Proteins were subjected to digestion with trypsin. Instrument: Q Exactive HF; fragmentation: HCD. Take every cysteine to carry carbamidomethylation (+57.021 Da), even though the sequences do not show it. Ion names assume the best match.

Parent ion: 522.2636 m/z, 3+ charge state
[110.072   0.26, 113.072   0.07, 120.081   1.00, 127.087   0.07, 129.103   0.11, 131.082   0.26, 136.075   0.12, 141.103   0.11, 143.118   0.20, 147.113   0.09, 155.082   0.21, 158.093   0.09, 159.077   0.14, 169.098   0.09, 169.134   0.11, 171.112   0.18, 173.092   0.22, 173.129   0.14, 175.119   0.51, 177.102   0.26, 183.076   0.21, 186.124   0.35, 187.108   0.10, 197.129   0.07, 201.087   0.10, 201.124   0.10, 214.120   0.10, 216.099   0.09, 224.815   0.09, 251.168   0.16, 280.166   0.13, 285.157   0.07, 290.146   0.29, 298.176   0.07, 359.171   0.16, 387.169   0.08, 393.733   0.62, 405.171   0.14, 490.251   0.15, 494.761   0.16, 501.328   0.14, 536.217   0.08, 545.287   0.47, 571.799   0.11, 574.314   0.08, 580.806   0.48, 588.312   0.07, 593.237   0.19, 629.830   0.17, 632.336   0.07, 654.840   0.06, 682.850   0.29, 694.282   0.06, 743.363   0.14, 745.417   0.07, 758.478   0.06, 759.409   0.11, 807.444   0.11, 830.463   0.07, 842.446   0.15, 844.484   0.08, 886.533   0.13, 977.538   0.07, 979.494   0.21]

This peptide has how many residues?
Peptide length = 15 residues.

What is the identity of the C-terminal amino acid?
Arginine, written R.

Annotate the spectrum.
y(1) +R (175.119), y(4) +AVR (501.328), y(4)++ (251.168), y(7)++ +GLD (393.733), y(9)++ +SD (494.761), y(10)++ +T (545.287), y(11)++ +A (580.806), y(13)++ +GF (682.850), b(2) +EA (201.087), y(1)-NH3 (158.093), y(11)-H2O++ (571.799), b(2)-H2O (183.076), b(4)-H2O (387.169), a(2) (173.092), int(GL-CO) (143.118), int(GL) (171.112), immonium F (120.081)

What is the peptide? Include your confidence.
EAGFATSDGLDAVRR (confidence 99%)

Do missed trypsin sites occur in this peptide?
The missed-cleavage count is 1, with no cut after R14.

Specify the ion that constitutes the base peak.
m/z: 120.081 | Ion: immonium F | Description: the immonium ion of phenylalanine

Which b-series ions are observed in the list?
b2.

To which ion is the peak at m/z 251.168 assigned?
The m/z 251.168 peak is y(4)++, meaning the last 4 residues (AVRR), charge 2+.